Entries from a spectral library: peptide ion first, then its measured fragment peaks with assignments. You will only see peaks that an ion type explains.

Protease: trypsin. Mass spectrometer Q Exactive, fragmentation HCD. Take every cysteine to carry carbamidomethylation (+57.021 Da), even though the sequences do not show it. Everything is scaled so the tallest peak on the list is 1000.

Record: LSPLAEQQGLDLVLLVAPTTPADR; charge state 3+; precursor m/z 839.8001
175.12 : 82 y1
185.16 : 28 int LV-CO
199.18 : 23 int LL-CO
201.12 : 22 b2
211.14 : 13 int PL
213.16 : 42 int LV
227.17 : 42 int LL
284.20 : 16 int LVA
298.18 : 16 b3
326.24 : 28 int LVL
379.19 : 96 y7^2
414.71 : 25 y8^2
458.23 : 63 y4
482.30 : 45 b5
542.26 : 35 y5-NH3
559.28 : 35 y5
611.34 : 75 b6
660.33 : 43 y6
757.38 : 1000 y7
810.41 : 28 y8-H2O
828.42 : 521 y8
867.46 : 39 b8
924.47 : 17 b9
927.48 : 336 y9
1037.56 : 30 b10
1040.57 : 119 y10
1134.58 : 15 b11-H2O
1152.58 : 177 b11
1247.65 : 17 b12-H2O
1248.65 : 20 b12-NH3
1265.67 : 183 b12
1346.73 : 21 b13-H2O
1347.72 : 24 b13-H2O iso1
1364.74 : 161 b13
1477.82 : 80 b14
Match confidence: 99%

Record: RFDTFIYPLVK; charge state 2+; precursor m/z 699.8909
120.08 : 1000 imm F
129.10 : 427 y1-H2O
130.09 : 164 y1-NH3
136.08 : 626 imm Y
147.11 : 396 y1
246.18 : 226 y2
456.32 : 189 y4
472.23 : 159 b7^2
520.76 : 125 b8^2
568.30 : 410 b9-H2O^2
780.41 : 201 b6
943.48 : 599 b7
1153.59 : 236 b9
Match confidence: 95%